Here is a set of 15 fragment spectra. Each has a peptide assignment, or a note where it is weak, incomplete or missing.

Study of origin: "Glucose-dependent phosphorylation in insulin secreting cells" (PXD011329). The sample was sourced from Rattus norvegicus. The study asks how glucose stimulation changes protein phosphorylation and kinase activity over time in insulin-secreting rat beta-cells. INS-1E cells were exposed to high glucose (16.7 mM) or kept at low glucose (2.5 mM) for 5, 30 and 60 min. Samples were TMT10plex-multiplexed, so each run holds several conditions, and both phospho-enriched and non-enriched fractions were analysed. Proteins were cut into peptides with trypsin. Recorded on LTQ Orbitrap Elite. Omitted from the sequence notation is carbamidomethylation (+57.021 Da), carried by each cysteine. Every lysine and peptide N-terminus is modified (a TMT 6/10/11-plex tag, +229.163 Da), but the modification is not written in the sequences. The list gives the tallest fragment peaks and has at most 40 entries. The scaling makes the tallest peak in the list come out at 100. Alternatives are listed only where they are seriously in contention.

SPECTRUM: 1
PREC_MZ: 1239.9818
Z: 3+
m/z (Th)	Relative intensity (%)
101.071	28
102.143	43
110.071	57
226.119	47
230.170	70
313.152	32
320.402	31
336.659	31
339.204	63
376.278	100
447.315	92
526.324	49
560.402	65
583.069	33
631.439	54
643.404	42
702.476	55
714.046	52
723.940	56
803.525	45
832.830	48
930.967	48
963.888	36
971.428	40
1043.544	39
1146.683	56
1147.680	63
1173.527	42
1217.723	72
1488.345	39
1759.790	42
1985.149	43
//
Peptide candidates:
1) LSNVSS(ph)SGSINLLES(ph)PQLATLAEDVTAALAK, very low, 10%
2) LSNVSSS(ph)GSINLLES(ph)PQLATLAEDVTAALAK, very low, 10%
3) LSNVS(ph)SSGSINLLES(ph)PQLATLAEDVTAALAK, very low, 10%
4) LSNVSSSGS(ph)INLLES(ph)PQLATLAEDVTAALAK, very low, 5%
Fragment matches for the first candidate:
ion	m/z
immonium Q	101.07
whole tag	230.17
internal-PQL	339.20
y1	376.28
y2	447.32
b3-18	526.32
y3	560.40
y4	631.44
b4	643.40
y5	702.48
y6	803.53

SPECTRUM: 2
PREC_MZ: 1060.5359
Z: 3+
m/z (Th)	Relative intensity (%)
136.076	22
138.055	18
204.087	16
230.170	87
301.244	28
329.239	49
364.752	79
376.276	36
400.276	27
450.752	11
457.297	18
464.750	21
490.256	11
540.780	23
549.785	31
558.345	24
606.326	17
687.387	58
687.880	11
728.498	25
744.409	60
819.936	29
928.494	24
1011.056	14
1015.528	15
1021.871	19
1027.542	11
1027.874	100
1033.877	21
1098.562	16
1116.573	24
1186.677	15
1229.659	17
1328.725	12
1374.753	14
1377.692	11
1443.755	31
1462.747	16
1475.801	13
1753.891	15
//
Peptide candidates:
1) VAGTEGPSSTLVDYTSTSSTGGS(ph)PVRK, medium, 80%
2) VAGTEGPSSTLVDYTSTSS(ph)TGGSPVRK, very low, 5%
3) VAGTEGPSSTLVDYTSTS(ph)STGGSPVRK, very low, 5%
Fragment matches for the first candidate:
ion	m/z
immonium Y	136.08
whole tag	230.17
a1	301.24
b1	329.24
y4(2+)	364.75
y1	376.28
b2	400.28
b3	457.30
b4	558.35
b5	687.39
y12-98(2+)	687.88
y4	728.50
b6	744.41
y14-98(2+)	819.94
b8	928.49
b9	1015.53
p-98(3+)	1027.87
b10-18	1098.56
b10	1116.57
y10-98	1186.68
b11	1229.66
b12	1328.73
y12-98	1374.75
b13	1443.76
y13-98	1475.80
y15-98	1753.89

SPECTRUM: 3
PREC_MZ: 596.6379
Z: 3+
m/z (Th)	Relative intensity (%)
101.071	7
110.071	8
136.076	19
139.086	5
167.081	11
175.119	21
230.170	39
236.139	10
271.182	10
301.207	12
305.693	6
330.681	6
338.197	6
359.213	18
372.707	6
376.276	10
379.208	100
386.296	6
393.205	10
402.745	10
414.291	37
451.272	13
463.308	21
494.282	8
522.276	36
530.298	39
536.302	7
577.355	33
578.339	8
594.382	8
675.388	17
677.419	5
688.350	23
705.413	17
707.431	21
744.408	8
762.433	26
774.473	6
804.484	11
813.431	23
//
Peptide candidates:
1) AIYQGPSS(ph)PDKS, fairly high, 95%
2) AIYQGPS(ph)SPDKS, very low, 5%
Mods: phosphorylation on S8
Residues whose order the peaks leave open: P6-S8, K11-S12
Fragment matches for the first candidate:
ion	m/z
immonium Q	101.07
immonium Y	136.08
whole tag	230.17
b1	301.21
y4(2+)	338.20
y5-98(2+)	372.71
a2	386.30
b2	414.29
y2	463.31
b3	577.36
y3	578.34
y4	675.39
a4	677.42
b4	705.41
y5-98	744.41
b5	762.43

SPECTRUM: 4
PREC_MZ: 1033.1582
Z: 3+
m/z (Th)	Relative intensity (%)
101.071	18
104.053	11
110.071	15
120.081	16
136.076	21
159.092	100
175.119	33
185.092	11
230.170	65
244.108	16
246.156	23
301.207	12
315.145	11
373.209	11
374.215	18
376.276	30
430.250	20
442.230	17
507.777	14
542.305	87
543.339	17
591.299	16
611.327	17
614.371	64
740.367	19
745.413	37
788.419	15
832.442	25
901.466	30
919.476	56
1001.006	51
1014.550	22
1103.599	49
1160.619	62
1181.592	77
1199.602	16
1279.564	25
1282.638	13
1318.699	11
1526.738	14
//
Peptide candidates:
1) AELAMSSLAGWQNETPSGSLES(ph)PAQAR, high, 99%
Mods: phosphorylation on S22
Residues whose order the peaks leave open: L8-A9, W11-T15, P16-S22, P23-A24
Fragment matches:
ion	m/z
immonium Q	101.07
immonium M	104.05
immonium W	159.09
y1	175.12
internal-PS	185.09
whole tag	230.17
internal-GW	244.11
y2	246.16
b1	301.21
internal-WQ	315.15
y3	374.22
b2	430.25
internal-PSGSL	442.23
y5	542.31
b3	543.34
y12-98(2+)	591.30
y6-98	611.33
b4	614.37
y7-98	740.37
b5	745.41
b6	832.44
b7-18	901.47
b7	919.48
b8-18	1014.55
b9	1103.60
b10	1160.62
y12-98	1181.59
y12	1279.56
y13-98	1282.64

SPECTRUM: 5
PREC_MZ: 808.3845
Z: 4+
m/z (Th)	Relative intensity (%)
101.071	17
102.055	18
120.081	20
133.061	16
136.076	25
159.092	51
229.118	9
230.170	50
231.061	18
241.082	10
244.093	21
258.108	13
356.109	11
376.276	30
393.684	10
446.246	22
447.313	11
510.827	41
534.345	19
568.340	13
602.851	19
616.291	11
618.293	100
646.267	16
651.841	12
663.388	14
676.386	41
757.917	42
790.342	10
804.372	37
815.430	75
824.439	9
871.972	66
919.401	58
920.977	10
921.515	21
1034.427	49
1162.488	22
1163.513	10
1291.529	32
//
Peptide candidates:
1) TDGDWDDQEVLDYFS(ph)DKESAK, high, 99%
Mods: phosphorylation on S15
Residues whose order the peaks leave open: T1-D2, G3-D4, V10-F14
Fragment matches:
ion	m/z
immonium Q	101.07
immonium E	102.06
immonium F	120.08
immonium Y	136.08
immonium W	159.09
internal-EV	229.12
whole tag	230.17
internal-DD	231.06
internal-DQ	244.09
internal-QE	258.11
y1	376.28
b2	446.25
y2	447.31
y5(2+)	510.83
y3	534.35
y6(2+)	568.34
y7-98(2+)	602.85
b4	618.29
y7(2+)	651.84
y4	663.39
y8-98(2+)	676.39
y9-98(2+)	757.92
b5	804.37
y10-98(2+)	815.43
y11-98(2+)	871.97
b6	919.40
y12-98(2+)	921.52
b7	1034.43
b8	1162.49
b9	1291.53

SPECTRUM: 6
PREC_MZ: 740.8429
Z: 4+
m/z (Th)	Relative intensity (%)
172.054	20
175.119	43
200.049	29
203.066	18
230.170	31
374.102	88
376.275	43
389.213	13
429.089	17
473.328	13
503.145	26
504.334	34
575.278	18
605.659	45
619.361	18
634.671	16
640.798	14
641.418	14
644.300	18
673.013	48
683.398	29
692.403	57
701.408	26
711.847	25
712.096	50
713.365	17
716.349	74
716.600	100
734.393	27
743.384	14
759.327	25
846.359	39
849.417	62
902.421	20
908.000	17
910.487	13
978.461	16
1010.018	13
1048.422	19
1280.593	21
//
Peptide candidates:
1) SKPERPPSTSSSDSDSDS(ph)GEVDR, fairly high, 90%
Mods: phosphorylation on S18
Residues whose order the peaks leave open: S1-D13, S16-S18, G19-E20, V21-D22
Fragment matches:
ion	m/z
y1	175.12
whole tag	230.17
y3	389.21
y5	575.28
b13(3+)	605.66
b14(3+)	634.67
y6-98	644.30
b15(3+)	673.01
p-98(4+)	716.35
p-98(4+) 13C	716.60
y7-98	759.33
y8-98	846.36
y10-98	1048.42

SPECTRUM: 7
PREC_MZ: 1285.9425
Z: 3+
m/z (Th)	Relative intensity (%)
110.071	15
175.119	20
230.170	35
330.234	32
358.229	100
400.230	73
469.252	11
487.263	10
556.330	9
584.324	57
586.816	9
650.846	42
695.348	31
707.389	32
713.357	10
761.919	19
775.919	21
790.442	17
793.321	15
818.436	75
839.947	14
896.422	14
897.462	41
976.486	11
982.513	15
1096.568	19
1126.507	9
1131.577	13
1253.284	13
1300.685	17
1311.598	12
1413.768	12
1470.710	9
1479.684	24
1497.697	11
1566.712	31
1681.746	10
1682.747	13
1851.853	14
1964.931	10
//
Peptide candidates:
1) QPEPHPGSLQLHQDLGLDSPAGQTESNPES(ph)PQR, fairly high, 85%
2) QPEPHPGSLQLHQDLGLDSPAGQTES(ph)NPESPQR, very low, 15%
Mods: phosphorylation on S30
Residues whose order the peaks leave open: P2-E3, P4-H5, P6-L9, L15-G16, L17-D18, S19-N27, P28-S30, P31-Q32
Fragment matches for the first candidate:
ion	m/z
immonium H	110.07
y1	175.12
whole tag	230.17
a1	330.23
b1	358.23
y3	400.23
y4-98	469.25
a3	556.33
b3	584.32
b9(2+)	586.82
b10(2+)	650.85
y6-98	695.35
b11(2+)	707.39
b12(2+)	775.92
a5	790.44
y6	793.32
b5	818.44
b13(2+)	839.95
y8-98	896.42
b14(2+)	897.46
b16(2+)	982.51
b18(2+)	1096.57
y10-98	1126.51
b19-17(2+)	1131.58
p-98(3+)	1253.28
b10	1300.69
y12-98	1311.60
b11	1413.77
y28-98(2+)	1470.71
y14-98	1479.68
y15-98	1566.71
y16-98	1681.75
y16-98 13C	1682.75
y18-98	1851.85
y19-98	1964.93

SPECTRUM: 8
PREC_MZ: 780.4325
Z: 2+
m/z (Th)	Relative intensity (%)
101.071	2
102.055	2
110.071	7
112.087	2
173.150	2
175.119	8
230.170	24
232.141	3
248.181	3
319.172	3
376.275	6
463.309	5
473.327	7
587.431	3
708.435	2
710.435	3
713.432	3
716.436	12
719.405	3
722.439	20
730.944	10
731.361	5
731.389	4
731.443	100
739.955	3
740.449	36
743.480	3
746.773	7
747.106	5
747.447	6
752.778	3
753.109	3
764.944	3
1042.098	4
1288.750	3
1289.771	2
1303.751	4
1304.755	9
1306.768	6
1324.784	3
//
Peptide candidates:
1) KSS(ph)ISSISGR, low, 55%
2) KS(ph)SISSISGR, low, 40%
Fragment matches for the first candidate:
ion	m/z
immonium R-17	112.09
y1	175.12
whole tag	230.17
y2	232.14
y3	319.17
b1	587.43
y7	719.41
p-98(2+)	731.44
b3-98	743.48

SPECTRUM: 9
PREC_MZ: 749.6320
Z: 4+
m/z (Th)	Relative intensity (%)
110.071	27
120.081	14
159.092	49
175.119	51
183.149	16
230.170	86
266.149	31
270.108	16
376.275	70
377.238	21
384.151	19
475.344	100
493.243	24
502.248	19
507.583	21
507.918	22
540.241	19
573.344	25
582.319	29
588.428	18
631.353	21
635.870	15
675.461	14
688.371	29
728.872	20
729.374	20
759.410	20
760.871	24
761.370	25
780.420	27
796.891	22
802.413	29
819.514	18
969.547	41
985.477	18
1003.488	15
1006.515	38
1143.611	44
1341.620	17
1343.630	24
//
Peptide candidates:
1) HSQPTPEPQS(ph)PTEPPAWGSSIVK, fairly high, 85%
Mods: phosphorylation on S10
Residues whose order the peaks leave open: H1-Q3, P4-T5, P6-E7, P8-E13, P14-W17, G18-S19
Fragment matches:
ion	m/z
immonium H	110.07
immonium W	159.09
whole tag	230.17
internal-PPA	266.15
y1	376.28
y2	475.34
b3	582.32
y3	588.43
y10(2+)	635.87
y4	675.46
b5	780.42
y6	819.51
b7	1006.52

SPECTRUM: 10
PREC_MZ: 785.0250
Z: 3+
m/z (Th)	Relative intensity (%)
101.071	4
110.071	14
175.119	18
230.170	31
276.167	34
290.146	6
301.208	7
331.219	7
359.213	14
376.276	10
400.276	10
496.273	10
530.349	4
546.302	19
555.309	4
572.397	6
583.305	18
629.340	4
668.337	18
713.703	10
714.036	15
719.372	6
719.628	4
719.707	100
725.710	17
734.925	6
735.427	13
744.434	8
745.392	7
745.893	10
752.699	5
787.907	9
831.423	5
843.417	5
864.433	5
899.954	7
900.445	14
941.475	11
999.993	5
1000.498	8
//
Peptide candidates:
1) EHSPYGPS(ph)PLGRPPS(ph)ETR, fairly high, 95%
Mods: phosphorylation on S8 and phosphorylation on S15
Residues whose order the peaks leave open: P4-Y5, P7-E16
Fragment matches:
ion	m/z
immonium H	110.07
y1	175.12
whole tag	230.17
y2	276.17
a1	331.22
b1	359.21
b2	496.27
y10-98(2+)	546.30
a3	555.31
b3	583.31
y6-98	668.34
b12-98(2+)	745.39
b12-98(2+) 13C	745.89
b5	843.42
b6	900.45

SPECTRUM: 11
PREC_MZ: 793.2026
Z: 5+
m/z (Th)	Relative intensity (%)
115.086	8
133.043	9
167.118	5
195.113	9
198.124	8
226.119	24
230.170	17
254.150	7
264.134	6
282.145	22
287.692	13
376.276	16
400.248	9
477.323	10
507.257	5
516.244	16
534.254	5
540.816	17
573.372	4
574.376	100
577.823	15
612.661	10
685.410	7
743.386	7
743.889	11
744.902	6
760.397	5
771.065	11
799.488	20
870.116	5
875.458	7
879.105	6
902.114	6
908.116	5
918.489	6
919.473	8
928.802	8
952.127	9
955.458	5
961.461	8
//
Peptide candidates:
1) GCSPPKS(ph)PEKPPQSSSSESCPPSPQPTK, medium, 75%
2) GCS(ph)PPKSPEKPPQSSSSESCPPSPQPTK, very low, 10%
Fragment matches for the first candidate:
ion	m/z
immonium C(cam)	133.04
internal-PP-28	167.12
internal-PP	195.11
internal-PQ-28	198.12
internal-PQ	226.12
whole tag	230.17
internal-SPP-18	264.13
internal-SPP	282.15
y3(2+)	287.69
y1	376.28
y5(2+)	400.25
y2	477.32
internal-PPSPQ	507.26
b3-18	516.24
b3	534.25
y8(2+)	540.82
y3	574.38
b7-98(2+)	577.82
b10(3+)	612.66
y4-17	685.41
y5	799.49
b18(3+)	879.11
b19(3+)	908.12
b10(2+)	918.49
b20(3+)	961.46

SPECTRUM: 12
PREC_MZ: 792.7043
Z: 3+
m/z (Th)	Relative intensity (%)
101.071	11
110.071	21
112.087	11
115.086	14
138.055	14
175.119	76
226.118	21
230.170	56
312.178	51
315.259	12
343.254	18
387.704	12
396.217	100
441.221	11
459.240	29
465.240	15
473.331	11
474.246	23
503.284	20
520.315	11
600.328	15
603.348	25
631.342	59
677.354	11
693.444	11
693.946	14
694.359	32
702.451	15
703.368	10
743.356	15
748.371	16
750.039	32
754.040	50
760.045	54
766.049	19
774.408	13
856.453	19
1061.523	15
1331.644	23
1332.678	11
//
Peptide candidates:
1) LCQPQSATTDSS(ph)PPREHR, fairly high, 85%
2) LCQPQSATTDS(ph)SPPREHR, very low, 10%
Mods: phosphorylation on S12
Residues whose order the peaks leave open: P4-Q5, S6-D10, S11-S12, P13-R15
Fragment matches for the first candidate:
ion	m/z
immonium Q	101.07
immonium H	110.07
immonium R-17	112.09
y1	175.12
internal-QP	226.12
whole tag	230.17
y2	312.18
a1	315.26
b1	343.25
y6-17(2+)	387.70
y6(2+)	396.22
y3	441.22
y8-98(2+)	474.25
b2	503.28
a3	603.35
b3	631.34
y5-17	677.35
p-98(3+)	760.05
b5	856.45
b10	1331.64

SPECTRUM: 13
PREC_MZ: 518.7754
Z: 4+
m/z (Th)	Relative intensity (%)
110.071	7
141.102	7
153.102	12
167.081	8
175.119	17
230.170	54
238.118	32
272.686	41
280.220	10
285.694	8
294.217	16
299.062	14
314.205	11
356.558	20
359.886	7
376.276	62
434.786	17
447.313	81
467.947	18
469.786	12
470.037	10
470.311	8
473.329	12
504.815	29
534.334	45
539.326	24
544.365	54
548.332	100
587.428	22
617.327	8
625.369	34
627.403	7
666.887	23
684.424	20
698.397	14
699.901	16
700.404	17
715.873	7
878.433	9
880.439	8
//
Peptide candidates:
1) KPPSAS(ph)SPGT(ph)PAK, medium, 75%
2) KPPSASS(ph)PGT(ph)PAK, very low, 20%
Fragment matches for the first candidate:
ion	m/z
whole tag	230.17
y3(2+)	272.69
b1(2+)	294.22
y4-98(2+)	314.21
y1	376.28
b4(2+)	434.79
y2	447.31
b6-98(2+)	504.82
y3	544.37
b7-98(2+)	548.33
b1	587.43
b9-98(2+)	625.37
y4-98	627.40
y5-98	684.42
b10-98(2+)	715.87

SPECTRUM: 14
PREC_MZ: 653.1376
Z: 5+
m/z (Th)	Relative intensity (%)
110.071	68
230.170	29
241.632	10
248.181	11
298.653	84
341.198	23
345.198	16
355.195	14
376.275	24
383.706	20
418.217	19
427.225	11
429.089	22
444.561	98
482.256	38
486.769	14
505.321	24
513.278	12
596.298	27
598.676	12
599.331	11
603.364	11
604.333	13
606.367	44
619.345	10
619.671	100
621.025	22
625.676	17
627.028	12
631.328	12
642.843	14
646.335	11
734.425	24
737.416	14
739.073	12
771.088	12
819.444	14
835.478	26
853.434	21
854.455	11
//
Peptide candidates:
1) DHNLGSPPKS(ph)PTHASPQHTQTEK, fairly high, 85%
2) DHNLGS(ph)PPKSPTHASPQHTQTEK, very low, 10%
Mods: phosphorylation on S10
Residues whose order the peaks leave open: P7-A14, P16-Q17
Fragment matches for the first candidate:
ion	m/z
immonium H	110.07
whole tag	230.17
b2(2+)	241.63
b3(2+)	298.65
b1	345.20
b4(2+)	355.20
y1	376.28
b5(2+)	383.71
b6-18(2+)	418.22
b6(2+)	427.23
b2	482.26
y6(2+)	486.77
y2	505.32
b3	596.30
y8(2+)	599.33
y3	606.37
y9(2+)	642.84
y4	734.43
b10-98(2+)	737.42
y5	835.48
b6	853.43

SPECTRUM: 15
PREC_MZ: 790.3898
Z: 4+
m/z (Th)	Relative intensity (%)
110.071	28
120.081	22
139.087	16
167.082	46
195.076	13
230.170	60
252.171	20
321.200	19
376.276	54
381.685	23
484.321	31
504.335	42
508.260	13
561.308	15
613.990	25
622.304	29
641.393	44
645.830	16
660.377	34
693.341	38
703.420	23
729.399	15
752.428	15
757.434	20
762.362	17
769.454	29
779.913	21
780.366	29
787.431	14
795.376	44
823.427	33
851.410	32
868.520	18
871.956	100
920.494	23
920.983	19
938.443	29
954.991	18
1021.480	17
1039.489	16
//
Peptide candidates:
1) DYNASASTIS(ph)PPSSMEEDKFSK, high, 99%
Mods: phosphorylation on S10
Residues whose order the peaks leave open: D1-Y2, I9-S10, S14-D18, K19-S21
Fragment matches:
ion	m/z
immonium F	120.08
whole tag	230.17
y1	376.28
y4(2+)	484.32
b2	508.26
y12(3+)	613.99
b3	622.30
b4	693.34
b5-18	762.36
y9(2+)	779.91
b5	780.37
y10(2+)	823.43
b6	851.41
y11(2+)	871.96
b7	938.44
y13-98(2+)	954.99
b8-18	1021.48
b8	1039.49